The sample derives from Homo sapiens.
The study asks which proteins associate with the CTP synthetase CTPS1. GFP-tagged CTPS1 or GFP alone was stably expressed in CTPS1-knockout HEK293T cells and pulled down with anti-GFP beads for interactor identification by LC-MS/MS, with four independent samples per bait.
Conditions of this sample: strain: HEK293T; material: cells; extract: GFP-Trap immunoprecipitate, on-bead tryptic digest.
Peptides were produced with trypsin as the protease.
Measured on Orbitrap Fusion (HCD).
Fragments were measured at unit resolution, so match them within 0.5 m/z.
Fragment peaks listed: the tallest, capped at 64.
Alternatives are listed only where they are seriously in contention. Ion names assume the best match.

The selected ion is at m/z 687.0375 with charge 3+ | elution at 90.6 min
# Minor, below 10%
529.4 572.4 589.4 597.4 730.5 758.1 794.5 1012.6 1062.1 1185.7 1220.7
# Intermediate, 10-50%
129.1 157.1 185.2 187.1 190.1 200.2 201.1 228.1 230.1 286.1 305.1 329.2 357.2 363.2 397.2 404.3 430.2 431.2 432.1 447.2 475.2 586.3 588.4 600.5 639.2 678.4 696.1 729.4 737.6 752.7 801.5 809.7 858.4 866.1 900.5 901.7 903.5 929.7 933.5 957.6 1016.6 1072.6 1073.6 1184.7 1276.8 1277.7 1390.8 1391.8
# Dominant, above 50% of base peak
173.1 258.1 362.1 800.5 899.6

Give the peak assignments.
  529.4 y4
  600.5 y5
  729.4 y6
  858.4 y7
  957.6 y8
  1072.6 y9
  1276.8 y11
  639.2 y11 2+
  1390.8 y12
  696.1 y12 2+
  752.7 y13 2+
  809.7 y14 2+
  866.1 y15 2+
  258.1 b2
  329.2 b3
  157.1 y1-H2O
  800.5 y14-H2O 2+
  230.1 a2
  1073.6 y9 13C
  1277.7 y11 13C
  1391.8 y12 13C

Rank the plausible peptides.
AWALNLNGFDVEEAKILR
ID confidence: very strong, 99%

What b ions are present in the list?
b2 and b3.

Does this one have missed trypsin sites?
The sequence shows 1: after K15.